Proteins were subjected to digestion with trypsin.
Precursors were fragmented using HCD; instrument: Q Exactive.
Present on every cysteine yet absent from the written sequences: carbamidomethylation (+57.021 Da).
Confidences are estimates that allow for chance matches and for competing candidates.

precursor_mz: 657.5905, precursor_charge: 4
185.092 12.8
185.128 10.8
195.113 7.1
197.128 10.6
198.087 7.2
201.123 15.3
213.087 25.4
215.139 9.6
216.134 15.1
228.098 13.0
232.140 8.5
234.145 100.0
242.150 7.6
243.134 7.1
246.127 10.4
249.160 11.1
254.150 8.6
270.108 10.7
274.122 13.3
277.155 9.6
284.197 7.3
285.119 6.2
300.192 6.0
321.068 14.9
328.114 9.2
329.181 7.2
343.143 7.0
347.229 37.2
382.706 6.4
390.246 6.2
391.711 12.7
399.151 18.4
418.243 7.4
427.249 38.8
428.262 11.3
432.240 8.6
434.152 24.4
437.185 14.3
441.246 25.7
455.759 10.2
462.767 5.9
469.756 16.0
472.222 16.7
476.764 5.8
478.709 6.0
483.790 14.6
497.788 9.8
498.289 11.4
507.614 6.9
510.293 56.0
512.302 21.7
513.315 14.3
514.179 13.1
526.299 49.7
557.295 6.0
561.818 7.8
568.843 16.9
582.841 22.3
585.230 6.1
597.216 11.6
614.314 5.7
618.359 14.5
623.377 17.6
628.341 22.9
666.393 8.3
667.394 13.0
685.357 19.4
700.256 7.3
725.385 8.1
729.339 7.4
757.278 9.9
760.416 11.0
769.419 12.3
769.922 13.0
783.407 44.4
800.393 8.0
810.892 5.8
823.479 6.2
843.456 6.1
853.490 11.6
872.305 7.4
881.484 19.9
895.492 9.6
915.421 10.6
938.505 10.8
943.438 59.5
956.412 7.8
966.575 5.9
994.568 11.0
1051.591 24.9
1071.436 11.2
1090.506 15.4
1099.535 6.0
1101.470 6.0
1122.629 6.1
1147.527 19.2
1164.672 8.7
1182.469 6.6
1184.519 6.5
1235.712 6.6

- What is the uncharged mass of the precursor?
  Evaluating 4 × (m/z − 1.00728) gives 2626.333 Da.

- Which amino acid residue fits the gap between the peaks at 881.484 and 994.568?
  The gap comes to 113.084. The residue that fits is leucine or isoleucine (L/I), residue mass 113.084.

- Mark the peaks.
  234.15 y_2 +SK, 347.23 y_3 +I, 510.29 y_4 +Y, 623.38 y_5 +I, 783.41 y_6 +C, 943.44 y_7 +C, 472.22 y_7²⁺, 1090.51 y_8 +F, 1147.53 y_9 +G, 513.32 b_4, 628.34 b_5 +N(deam), 685.36 b_6 +G, 391.71 b_7²⁺ +P, 881.48 b_8 +V, 441.25 b_8²⁺, 994.57 b_9 +I, 497.79 b_9²⁺, 1051.59 b_10 +G, 526.30 b_10²⁺, 1164.67 b_11 +I, 582.84 b_11²⁺, 1235.71 b_12 +A, 618.36 b_12²⁺, 769.42 b_16²⁺, 216.13 y_2-H2O, 382.71 b_7-H2O²⁺, 432.24 b_8-H2O²⁺, 760.42 b_16-H2O²⁺, 853.49 a_8, 966.58 a_9, 185.13 internal IA, 197.13 internal PV, 201.12 internal IS, 242.15 internal GIA, 246.13 internal CI-CO, 249.16 internal IY-CO, 254.15 internal GPV, 270.11 internal N(deam)GP, 274.12 internal CI, 277.16 internal IY, 284.20 internal IGI, 321.07 internal CC, 329.18 internal GIAS, 434.15 internal CCI, 437.19 internal CIY, 597.22 internal CCIY, 498.29 b_9²⁺ iso1, 769.92 b_16²⁺ iso1

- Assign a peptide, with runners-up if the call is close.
  1) RKLDN(deam)GPVIGIASGTGFCCIYISK | 98%

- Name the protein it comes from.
  Aspartokinase (Cthe_1375, A3DF78, Acetivibrio thermocellus), residues 291 to 314.